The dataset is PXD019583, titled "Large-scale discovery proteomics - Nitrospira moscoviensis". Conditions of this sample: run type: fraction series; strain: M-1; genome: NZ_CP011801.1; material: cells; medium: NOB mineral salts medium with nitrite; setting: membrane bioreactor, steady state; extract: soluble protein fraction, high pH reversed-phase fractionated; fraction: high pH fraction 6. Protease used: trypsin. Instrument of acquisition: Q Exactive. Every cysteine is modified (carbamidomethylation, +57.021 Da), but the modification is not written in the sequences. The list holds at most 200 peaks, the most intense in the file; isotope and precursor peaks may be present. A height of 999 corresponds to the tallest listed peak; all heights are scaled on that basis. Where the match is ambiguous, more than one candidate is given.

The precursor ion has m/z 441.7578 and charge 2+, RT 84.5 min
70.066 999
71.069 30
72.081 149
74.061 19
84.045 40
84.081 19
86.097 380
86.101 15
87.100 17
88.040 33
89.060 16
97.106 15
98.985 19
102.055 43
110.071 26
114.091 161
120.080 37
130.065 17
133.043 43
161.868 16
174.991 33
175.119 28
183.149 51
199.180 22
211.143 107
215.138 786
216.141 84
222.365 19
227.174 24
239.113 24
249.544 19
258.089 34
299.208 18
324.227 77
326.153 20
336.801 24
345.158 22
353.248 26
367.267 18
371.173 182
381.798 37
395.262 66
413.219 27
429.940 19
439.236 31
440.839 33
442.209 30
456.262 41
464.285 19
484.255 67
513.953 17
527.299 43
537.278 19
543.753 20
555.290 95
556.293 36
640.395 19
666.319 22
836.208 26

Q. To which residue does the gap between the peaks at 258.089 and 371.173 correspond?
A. The residue mass of leucine or isoleucine (L/I) is 113.084, which matches the gap of 113.084.

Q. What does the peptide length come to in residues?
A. Length: 8 residues.

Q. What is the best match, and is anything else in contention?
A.
1. CPLLALPV (high, 98%)

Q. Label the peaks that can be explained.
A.
| m/z | ion |
|---|---|
| 70.066 | Imm-P |
| 71.069 | Imm-P M+1 |
| 72.081 | Imm-V |
| 86.097 | Imm-L/I |
| 87.100 | Imm-L/I M+1 |
| 133.043 | a1 |
| 183.149 | internal PL-CO |
| 199.180 | internal LL-CO |
| 211.143 | internal PL |
| 215.138 | y2 |
| 216.141 | y2 M+1 |
| 227.174 | internal LL |
| 258.089 | b2 |
| 324.227 | internal PLL |
| 371.173 | b3 |
| 395.262 | internal PLLA |
| 456.262 | a4 |
| 484.255 | b4 |
| 527.299 | a5 |
| 537.278 | b5-H2O |
| 555.290 | b5 |
| 556.293 | b5 M+1 |